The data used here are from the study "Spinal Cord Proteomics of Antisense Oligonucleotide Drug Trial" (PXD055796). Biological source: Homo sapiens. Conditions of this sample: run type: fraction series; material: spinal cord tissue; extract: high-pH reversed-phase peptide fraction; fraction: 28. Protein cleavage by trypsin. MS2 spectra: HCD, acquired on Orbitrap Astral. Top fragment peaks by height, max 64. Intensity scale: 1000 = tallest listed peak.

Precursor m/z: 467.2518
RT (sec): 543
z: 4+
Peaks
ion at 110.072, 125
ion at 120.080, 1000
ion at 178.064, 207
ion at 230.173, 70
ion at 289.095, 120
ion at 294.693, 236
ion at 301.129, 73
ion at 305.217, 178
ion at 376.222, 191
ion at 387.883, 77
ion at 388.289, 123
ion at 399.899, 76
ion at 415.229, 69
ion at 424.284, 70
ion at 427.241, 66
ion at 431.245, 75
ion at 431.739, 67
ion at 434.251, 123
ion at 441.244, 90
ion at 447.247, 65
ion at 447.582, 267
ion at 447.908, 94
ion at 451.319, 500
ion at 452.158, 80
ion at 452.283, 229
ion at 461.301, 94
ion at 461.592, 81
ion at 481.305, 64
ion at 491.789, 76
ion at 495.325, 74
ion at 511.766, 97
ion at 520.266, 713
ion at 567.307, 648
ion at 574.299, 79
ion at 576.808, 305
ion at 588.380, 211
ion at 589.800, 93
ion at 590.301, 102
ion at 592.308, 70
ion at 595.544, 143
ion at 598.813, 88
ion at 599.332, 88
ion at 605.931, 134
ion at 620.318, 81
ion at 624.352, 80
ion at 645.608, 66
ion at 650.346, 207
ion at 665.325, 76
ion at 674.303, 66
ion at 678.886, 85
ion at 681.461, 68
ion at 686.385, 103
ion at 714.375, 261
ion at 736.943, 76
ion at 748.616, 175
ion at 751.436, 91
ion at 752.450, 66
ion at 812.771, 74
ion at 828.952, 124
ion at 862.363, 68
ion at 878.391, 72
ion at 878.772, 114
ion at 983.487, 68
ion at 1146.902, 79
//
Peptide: [TMTpro]-FDFLC[Carbamidomethyl]QYHK[TMTpro] [99%]
Modifications: a TMTpro tag on the N-terminus, carbamidomethylation on C5 and a TMTpro tag on K9
Chemical formula: C75[13C]14H130N16[15N]4O21S
Matched intensity: 55%
Cleavages seen: 7 of 8
Order not fixed by the main ion series: C5-Q6
Fragment assignments: 110.07 [Imm-H] | 120.08 [Imm-F] | 289.10 [int C[Carbamidomethyl]Q] | 294.69 [y2^2+] | 301.13 [int YH] | 376.22 [y3^2+] | 424.28 [a1] | 431.74 [y4-NH3^2+] | 451.32 [y1] | 452.16 [int C[Carbamidomethyl]QY] | 452.28 [b1] | 520.27 [y5^2+] | 567.31 [b2] | 576.81 [y6^2+] | 588.38 [y2] | 650.35 [y7^2+] | 686.39 [a3] | 714.38 [b3] | 751.44 [y3]